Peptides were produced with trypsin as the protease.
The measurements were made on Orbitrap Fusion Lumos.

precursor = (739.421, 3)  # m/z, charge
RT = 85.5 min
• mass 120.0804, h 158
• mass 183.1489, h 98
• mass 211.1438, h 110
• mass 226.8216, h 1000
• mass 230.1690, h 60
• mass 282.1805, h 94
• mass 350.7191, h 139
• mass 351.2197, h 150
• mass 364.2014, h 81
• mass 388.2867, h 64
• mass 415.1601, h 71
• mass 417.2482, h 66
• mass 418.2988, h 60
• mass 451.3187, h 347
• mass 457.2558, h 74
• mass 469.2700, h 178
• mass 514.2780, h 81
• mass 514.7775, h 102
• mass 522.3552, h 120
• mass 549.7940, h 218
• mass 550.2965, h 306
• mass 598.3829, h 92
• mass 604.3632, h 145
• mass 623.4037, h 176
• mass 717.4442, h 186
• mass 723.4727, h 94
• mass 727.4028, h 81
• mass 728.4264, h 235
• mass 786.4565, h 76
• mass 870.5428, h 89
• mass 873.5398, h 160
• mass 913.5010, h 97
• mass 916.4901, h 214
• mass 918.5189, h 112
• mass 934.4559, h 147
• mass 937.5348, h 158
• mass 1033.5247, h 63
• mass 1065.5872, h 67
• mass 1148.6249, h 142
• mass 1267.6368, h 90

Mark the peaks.
  451.3187 y(1)
  717.4442 b(4)
  469.2700 y(5)++
  873.5398 y(5)-CH4SO
  120.0804 immonium F
  937.5348 y(5)
  604.3632 b(3)
  1148.6249 b(8)-H2O
  918.5189 b(6)
  364.2014 y(3)++
  727.4028 y(3)
  1065.5872 b(7)

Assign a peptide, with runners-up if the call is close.
(tmtpro)-EIGISNFTIPLM(ox)EK(tmtpro)
Posterior probability: 0.99
Not ruled out: -

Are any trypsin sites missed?
Zero missed sites.